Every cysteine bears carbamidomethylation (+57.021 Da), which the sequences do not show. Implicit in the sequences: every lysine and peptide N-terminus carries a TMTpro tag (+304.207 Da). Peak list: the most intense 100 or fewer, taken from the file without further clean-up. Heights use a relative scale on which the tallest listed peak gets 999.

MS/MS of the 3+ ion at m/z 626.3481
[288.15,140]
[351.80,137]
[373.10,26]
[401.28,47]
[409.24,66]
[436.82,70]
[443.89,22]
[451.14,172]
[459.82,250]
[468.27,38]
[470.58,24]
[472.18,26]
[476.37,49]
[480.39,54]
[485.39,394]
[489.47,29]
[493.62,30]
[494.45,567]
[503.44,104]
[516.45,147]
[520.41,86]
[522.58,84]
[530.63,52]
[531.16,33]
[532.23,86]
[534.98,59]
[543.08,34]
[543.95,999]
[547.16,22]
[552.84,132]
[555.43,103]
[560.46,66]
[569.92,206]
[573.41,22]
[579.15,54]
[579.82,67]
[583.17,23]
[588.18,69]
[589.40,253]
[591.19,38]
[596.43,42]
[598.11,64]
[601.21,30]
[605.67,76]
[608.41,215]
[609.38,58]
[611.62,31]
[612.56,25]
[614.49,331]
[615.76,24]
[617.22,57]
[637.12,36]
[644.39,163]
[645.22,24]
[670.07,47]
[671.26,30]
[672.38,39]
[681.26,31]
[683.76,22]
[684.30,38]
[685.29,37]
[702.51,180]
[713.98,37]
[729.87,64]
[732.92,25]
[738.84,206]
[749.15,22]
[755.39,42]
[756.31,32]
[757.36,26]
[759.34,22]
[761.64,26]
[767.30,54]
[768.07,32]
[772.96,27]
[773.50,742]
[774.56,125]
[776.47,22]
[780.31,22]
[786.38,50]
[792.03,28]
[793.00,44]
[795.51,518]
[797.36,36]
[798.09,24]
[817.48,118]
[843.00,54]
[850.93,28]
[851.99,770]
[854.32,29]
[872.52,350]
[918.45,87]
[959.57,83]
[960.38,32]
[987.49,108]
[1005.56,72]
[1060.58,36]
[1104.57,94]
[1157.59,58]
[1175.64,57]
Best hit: GNLLDTSVEQDLIR, probability 0.99
Formula: C74[13C]7H138N20[15N]2O28; Theoretical neutral mass: 1876.0226 Da; Precursor error: -0.1 ppm; Bonds covered: 12 of 13; Protein: BBSome complex member BBS2 (Bbs2, Q9CWF6); Position in protein: 326-339; Observed mass: 1876.022 Da; Residues the ladder does not order: G1-N2
Peak annotations: 288.15 -> y2; 351.80 -> b4++; 401.28 -> y3; 436.82 -> y7++; 459.82 -> b6++; 476.37 -> b2; 480.39 -> y8++; 494.45 -> b7-H2O++; 503.44 -> b7++; 516.45 -> y4; 543.95 -> b8-H2O++; 552.84 -> b8++; 589.40 -> b3; 608.41 -> b9-H2O++; 644.39 -> y5; 645.22 -> y5 isotope; 702.51 -> b4; 738.84 -> b11++; 773.50 -> y6; 774.56 -> y6 isotope; 795.51 -> b12++; 817.48 -> b5; 851.99 -> b13++; 872.52 -> y7; 918.45 -> b6; 959.57 -> y8; 960.38 -> y8 isotope; 1005.56 -> b7; 1060.58 -> y9; 1104.57 -> b8; 1175.64 -> y10

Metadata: Sample source (organism): Mus musculus. Recorded for this sample: material: retina; mixed conditions: nine mouse strains at 4, 12 and 18 months, both sexes, plus pooled carrier channel. The sample was digested using trypsin. Note that the data were acquired on Orbitrap Eclipse with CID fragmentation. Fragment tolerance: 0.5 m/z.